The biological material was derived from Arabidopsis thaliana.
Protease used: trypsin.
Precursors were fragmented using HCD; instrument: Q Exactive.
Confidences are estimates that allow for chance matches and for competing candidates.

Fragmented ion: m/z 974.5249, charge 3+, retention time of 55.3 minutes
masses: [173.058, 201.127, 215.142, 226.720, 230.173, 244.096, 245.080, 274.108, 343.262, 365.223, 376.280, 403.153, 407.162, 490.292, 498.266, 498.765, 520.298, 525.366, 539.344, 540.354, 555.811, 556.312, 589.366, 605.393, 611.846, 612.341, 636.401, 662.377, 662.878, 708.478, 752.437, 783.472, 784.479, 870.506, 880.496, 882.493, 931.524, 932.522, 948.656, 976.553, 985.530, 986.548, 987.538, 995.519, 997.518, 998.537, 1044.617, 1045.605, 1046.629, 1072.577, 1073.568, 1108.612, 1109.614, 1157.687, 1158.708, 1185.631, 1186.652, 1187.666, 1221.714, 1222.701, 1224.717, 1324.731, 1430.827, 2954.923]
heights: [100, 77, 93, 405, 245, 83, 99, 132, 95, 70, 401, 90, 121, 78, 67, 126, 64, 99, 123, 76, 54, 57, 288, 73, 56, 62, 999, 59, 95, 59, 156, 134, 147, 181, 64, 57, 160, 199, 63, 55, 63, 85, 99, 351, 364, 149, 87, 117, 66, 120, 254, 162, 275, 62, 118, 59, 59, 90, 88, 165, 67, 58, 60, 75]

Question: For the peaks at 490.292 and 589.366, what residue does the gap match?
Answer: The gap is 99.074, which matches valine (V), residue mass 99.068.

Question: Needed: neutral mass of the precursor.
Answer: 2920.553 Da, the result of (m/z minus 1.00728) times 3.

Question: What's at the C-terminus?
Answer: K, lysine.

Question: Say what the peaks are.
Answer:
| m/z | ion |
|---|---|
| 376.280 | y1 |
| 539.344 | y2 |
| 636.401 | y3 |
| 783.472 | y4 |
| 870.506 | y5 |
| 985.530 | y6 |
| 1072.577 | y7 |
| 1185.631 | y8 |
| 490.292 | b2 |
| 589.366 | b3 |
| 752.437 | b4 |
| 880.496 | b5 |
| 995.519 | b6 |
| 1108.612 | b7 |
| 1221.714 | b8 |
| 525.366 | b3-CH4SO |
| 931.524 | b6-CH4SO |
| 1044.617 | b7-CH4SO |
| 1157.687 | b8-CH4SO |
| 274.108 | internal-TGD |
| 403.153 | internal-TGDE |
| 407.162 | internal-YQD |
| 230.173 | whole tag |
| 540.354 | y2+i |
| 1186.652 | y8+i |

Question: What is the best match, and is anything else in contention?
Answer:
  [+229.1629]-M[+15.9949]LVYQDLLTGDELLSDSFPYK[+229.1629] (95%)
  [+229.1629]-M[+15.9949]LVYQDILTGDELLSDSFPYK[+229.1629] (5%)
These differ only by I and L, which have the same mass.